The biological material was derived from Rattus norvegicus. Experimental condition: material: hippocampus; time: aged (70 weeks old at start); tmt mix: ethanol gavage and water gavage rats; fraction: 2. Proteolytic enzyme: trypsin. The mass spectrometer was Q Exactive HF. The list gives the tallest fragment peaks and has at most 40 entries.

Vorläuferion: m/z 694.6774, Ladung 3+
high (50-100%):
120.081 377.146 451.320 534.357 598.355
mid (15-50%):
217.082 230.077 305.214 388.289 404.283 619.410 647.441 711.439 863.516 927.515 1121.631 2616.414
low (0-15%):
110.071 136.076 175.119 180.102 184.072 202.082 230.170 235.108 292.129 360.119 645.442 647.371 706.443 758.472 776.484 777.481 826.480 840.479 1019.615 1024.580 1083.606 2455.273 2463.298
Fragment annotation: [(451.32, "y1 +K(tmtpro)"), (598.36, "y2 +M(ox)"), (711.44, "y3 +L"), (840.48, "y4 +E"), (927.52, "y5 +S"), (1083.61, "y7 +GV"), (230.08, "b2 +ND"), (377.15, "b3 +F"), (534.36, "y2-CH4SO"), (647.44, "y3-CH4SO"), (776.48, "y4-CH4SO"), (863.52, "y5-CH4SO"), (360.12, "b3-NH3"), (202.08, "a2"), (217.08, "internal-SE"), (235.11, "internal-SF"), (292.13, "internal-SFG"), (120.08, "immonium F"), (305.21, "whole tag")]
Putative peptide: NDFMGSLSFGVSELM(ox)K(tmtpro)
Confidence in the match: 0.99
Formula: C85[13C]7H145N19[15N]2O29S2
Mass error: -1.5 ppm
Intensity explained: 75%
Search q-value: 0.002
Protein match: Protein kinase C alpha type (Prkca, P05696)
Species: Rattus norvegicus
Observed mass: 2081.010 Da
Stretches of unproven order: N1-D2, M4-F9, G10-V11